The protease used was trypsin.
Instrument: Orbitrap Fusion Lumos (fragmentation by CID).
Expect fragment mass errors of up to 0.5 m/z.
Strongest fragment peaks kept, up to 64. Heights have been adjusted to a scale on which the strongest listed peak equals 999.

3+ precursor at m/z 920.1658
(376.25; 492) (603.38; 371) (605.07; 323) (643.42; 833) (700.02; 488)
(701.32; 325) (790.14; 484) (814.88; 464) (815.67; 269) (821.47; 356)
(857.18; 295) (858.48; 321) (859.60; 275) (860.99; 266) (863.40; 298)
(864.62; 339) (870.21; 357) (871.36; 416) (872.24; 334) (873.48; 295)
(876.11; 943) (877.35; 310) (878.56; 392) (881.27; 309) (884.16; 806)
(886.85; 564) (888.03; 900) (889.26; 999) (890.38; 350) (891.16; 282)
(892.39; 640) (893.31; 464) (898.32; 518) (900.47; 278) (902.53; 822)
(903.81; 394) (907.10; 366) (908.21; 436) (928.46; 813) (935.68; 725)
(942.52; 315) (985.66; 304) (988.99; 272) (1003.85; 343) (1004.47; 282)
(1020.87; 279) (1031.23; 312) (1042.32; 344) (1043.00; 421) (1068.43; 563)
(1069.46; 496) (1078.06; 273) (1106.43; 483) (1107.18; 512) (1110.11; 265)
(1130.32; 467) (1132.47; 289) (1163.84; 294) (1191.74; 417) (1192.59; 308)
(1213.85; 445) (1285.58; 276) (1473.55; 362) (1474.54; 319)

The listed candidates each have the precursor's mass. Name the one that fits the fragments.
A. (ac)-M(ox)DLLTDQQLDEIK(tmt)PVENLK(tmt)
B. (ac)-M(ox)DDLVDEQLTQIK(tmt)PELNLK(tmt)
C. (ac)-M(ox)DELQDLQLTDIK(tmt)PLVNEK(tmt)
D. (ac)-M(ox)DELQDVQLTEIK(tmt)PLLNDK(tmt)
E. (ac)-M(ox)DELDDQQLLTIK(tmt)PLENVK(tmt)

Answer: D

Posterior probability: 0.99
Peak identities: 889.26 [b7] | 928.46 [y6] | 935.68 [y12++] | 376.25 [y1] | 790.14 [b6] | 1106.43 [y15++] | 1130.32 [b9] | 814.88 [y10++] | 1043.00 [y14++] | 871.36 [y11++] | 1473.55 [b12] | 890.38 [b7 13C] | 605.07 [y3] | 1474.54 [b12 13C] | 857.18 [y18+++] | 1020.87 [b15++] | 1285.58 [y7 or y18++] | 1078.06 [b16++]